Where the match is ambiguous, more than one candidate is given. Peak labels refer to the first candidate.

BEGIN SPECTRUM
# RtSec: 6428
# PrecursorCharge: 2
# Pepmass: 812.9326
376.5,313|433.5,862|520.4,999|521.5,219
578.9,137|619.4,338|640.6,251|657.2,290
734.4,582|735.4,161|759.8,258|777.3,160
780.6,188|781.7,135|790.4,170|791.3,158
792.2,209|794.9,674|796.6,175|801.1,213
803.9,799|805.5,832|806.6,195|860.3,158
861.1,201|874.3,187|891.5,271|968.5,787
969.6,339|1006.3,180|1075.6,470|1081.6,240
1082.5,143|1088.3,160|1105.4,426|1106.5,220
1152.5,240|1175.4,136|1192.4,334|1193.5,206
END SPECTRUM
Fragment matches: y1+ (376.5) | y2+ (433.5) | y3+ (520.4) | y3+ 13C (521.5) | y4+ (619.4) | b6+ (657.2) | y5+ (734.4) | y5+ 13C (735.4) | precursor-H2O++ (803.9) | y6+ (805.5) | y6+ 13C (806.6) | b8-NH3+ (874.3) | b8+ (891.5) | y7+ (968.5) | y7+ 13C (969.6) | b9+ (1006.3) | y8+ (1081.6) | y8+ 13C (1082.5) | b10+ (1105.4) | b10+ 13C (1106.5) | y9+ (1152.5) | b11+ (1192.4) | b11+ 13C (1193.5)
Candidate sequences:
- VQNMALYADVSGK[TMT6plex] - 0.99
Elemental formula: C68[13C]4H118N17[15N]O22S | Monoisotopic mass: 1623.8493 Da | Mass error: +0.8 ppm | Bonds covered: 9 of 12 | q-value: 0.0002 | Protein match: Translocon-associated protein subunit delta (Ssr4, Q62186) | Order not fixed by the main ion series: V1-M4

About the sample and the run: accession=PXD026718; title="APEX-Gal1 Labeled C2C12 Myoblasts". Taxon: Mus musculus. The study looks for cell-surface interaction partners of the glycan binding protein galectin-1 in mouse myoblasts, since these interactions influence myogenic differentiation. A proximity labeling (APEX) galectin-1 construct biotinylated nearby proteins, which were enriched on streptavidin and quantified by TMT-multiplexed LC-MS/MS. Proteolysis: trypsin. The peptide ions were fragmented by CID; the mass spectrometer was Orbitrap Fusion. Low-resolution MS/MS; allow 0.5 m/z on fragment masses.